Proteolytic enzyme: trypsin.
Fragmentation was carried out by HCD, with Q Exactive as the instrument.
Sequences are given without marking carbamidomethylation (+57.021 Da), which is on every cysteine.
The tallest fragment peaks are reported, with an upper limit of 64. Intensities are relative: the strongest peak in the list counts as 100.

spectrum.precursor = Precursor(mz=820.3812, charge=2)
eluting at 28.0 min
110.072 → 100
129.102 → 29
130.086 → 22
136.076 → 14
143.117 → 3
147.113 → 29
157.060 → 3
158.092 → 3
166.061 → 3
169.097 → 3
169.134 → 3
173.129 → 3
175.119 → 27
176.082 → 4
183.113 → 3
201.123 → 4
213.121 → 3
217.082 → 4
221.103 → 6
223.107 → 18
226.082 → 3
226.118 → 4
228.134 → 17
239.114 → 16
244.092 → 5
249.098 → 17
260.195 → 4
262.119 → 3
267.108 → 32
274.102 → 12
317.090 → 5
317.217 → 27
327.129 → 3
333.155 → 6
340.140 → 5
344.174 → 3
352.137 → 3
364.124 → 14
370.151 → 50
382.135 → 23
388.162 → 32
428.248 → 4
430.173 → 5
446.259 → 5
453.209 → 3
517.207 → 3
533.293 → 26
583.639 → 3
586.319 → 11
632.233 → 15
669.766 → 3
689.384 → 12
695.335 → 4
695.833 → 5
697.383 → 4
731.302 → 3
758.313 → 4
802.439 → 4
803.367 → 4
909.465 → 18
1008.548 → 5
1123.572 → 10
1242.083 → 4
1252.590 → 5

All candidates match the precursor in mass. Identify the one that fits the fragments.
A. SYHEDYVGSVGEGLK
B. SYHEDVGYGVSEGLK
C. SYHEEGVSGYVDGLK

Candidate B, SYHEDVGYGVSEGLK. The b and y ions that match come to 12 for A, 15 for B and 8 for C.

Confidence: 99%
Assigned peaks: 110.072 [H immonium]; 129.102 [y1-H2O]; 130.086 [y1-NH3]; 136.076 [Y immonium]; 147.113 [y1]; 217.082 [SE internal]; 223.107 [a2]; 239.114 [HE-CO internal]; 249.098 [HE-H2O internal]; 260.195 [y2]; 267.108 [HE internal]; 274.102 [SEG internal]; 317.217 [y3]; 364.124 [HED-H2O internal]; 370.151 [b3-H2O]; 382.135 [HED internal]; 388.162 [b3]; 428.248 [y4-H2O]; 430.173 [YHE internal]; 446.259 [y4]; 517.207 [b4]; 533.293 [y5]; 632.233 [b5]; 689.384 [y7]; 695.335 [y13^2+]; 695.833 [y13^2+ M+1]; 731.302 [b6]; 909.465 [y9]; 1008.548 [y10]; 1123.572 [y11]; 1252.590 [y12]